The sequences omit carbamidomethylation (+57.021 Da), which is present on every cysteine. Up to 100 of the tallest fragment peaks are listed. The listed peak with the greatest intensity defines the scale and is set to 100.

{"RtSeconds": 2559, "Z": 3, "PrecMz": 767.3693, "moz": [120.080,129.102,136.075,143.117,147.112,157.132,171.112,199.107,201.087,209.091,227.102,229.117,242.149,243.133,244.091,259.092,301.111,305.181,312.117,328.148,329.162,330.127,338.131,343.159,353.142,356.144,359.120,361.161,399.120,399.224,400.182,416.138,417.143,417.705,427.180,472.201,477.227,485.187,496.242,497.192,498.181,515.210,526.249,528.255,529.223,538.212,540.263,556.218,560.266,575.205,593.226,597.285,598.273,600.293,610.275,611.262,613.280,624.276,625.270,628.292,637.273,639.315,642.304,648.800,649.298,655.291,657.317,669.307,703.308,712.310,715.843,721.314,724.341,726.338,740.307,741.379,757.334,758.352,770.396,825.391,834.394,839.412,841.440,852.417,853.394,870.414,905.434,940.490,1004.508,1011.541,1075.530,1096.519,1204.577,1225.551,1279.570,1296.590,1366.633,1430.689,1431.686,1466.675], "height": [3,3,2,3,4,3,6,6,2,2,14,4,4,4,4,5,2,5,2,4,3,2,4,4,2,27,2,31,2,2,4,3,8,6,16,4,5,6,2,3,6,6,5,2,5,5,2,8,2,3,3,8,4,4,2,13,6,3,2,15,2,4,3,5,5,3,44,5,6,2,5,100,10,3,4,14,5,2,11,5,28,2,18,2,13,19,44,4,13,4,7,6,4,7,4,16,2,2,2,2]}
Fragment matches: 147.112 y1 +K, 305.181 y3 +SA, 477.227 y5 +GD, 721.314 y7 +PM(ox), 361.161 y7 2+, 834.394 y8 +L, 417.705 y8 2+, 905.434 y9 +A, 1004.508 y10 +V, 1075.530 y11 +A, 1204.577 y12 +E, 1430.689 y14 +PE, 715.843 y14 2+, 229.117 b2 +ID, 343.159 b3 +N, 472.201 b4 +E, 529.223 b5 +G, 628.292 b6 +V, 741.379 b7 +I, 870.414 b8 +E, 1096.519 b10 +PE, 1225.551 b11 +E, 1296.590 b12 +A, 1466.675 b14 +VA, 129.102 y1-H2O, 560.266 y6-CH4SO, 657.317 y7-CH4SO, 703.308 y7-H2O, 329.162 y7-CH4SO 2+, 770.396 y8-CH4SO, 841.440 y9-CH4SO, 1011.541 y11-CH4SO, 610.275 b6-H2O, 611.262 b6-NH3, 724.341 b7-NH3, 852.417 b8-H2O, 853.394 b8-NH3, 1279.570 b12-NH3, 600.293 a6, 143.117 internal AV-CO, 171.112 internal AV, 199.107 internal EP-CO, 201.087 internal EA, 209.091 internal EP-H2O, 227.102 internal EP, 242.149 internal AVA, 243.133 internal IE, 244.091 internal NE, 259.092 internal EE, 301.111 internal NEG, 312.117 internal EEA-H2O, 330.127 internal EEA, 338.131 internal EPE-H2O, 356.144 internal EPE, 359.120 internal DNE, 399.224 internal EGVI, 400.182 internal NEGV, 416.138 internal DNEG, 417.143 internal PM(ox)GD, 427.180 internal PEEA, 485.187 internal EPEE, 526.249 internal PEEAV, 597.285 internal PEEAVA, 1431.686 y14 M+1
Putative IDs:
* IDNEGVIEPEEAVALPM(ox)GDSAK (prob. 99%)
Modified residues: oxidation on M17; Chemical formula: C97H158N24O38S; Monoisotopic mass: 2299.0890 Da; Precursor mass error: -1.3 ppm; Matched intensity: 83%; Bond coverage: 16 of 21; Source protein: STI1 domain-containing protein (hip-1, G5EE04); Residues: 84-105; Species: Caenorhabditis elegans; Measured neutral mass: 2299.086 Da

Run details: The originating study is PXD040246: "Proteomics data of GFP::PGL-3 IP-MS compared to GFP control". organism=Caenorhabditis elegans. Sample details: material: embryos; treatment: heat stress (26 °C); extract: GFP-Trap immunoprecipitation. Digestion was done with trypsin. These are HCD spectra acquired on Orbitrap Exploris 480.